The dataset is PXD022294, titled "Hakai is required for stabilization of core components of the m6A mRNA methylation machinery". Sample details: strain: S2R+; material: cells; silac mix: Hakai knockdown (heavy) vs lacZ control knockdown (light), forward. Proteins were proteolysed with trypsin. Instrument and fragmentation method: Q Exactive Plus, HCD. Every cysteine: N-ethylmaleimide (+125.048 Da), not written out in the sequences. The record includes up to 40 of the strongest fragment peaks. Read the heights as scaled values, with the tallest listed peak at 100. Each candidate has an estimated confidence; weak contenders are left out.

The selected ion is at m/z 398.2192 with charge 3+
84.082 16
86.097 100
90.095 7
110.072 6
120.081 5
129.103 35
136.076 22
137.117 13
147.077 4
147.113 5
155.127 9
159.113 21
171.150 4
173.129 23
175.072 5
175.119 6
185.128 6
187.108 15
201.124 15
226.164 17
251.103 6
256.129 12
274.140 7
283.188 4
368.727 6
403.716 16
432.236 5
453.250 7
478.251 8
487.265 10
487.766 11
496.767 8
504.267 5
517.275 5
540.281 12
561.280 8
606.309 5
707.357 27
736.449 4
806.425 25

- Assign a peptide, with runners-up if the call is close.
  LSSVVTQHDAK[Label:13C(6)15N(2)]
Confidence: 99%

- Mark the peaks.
  y1 (155.127) | y2 (226.164) | y4 (478.251) | y5 (606.309) | y6 (707.357) | y7 (806.425) | y7^2 (403.716) | y8^2 (453.250) | y9^2 (496.767) | y10^2 (540.281) | b2 (201.124) | y1-18 (137.117) | y9-18^2 (487.766) | a2 (173.129) | int(SS-28) (147.077) | int(SV-28) (159.113) | int(SS) (175.072) | int(SV) (187.108) | int(SSV-18) (256.129) | int(SSV) (274.140) | imm. L/I (86.097) | imm. H (110.072)

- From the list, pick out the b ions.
  b2.

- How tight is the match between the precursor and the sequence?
  The m/z calculates to 398.2186, so the error is +1.6 ppm.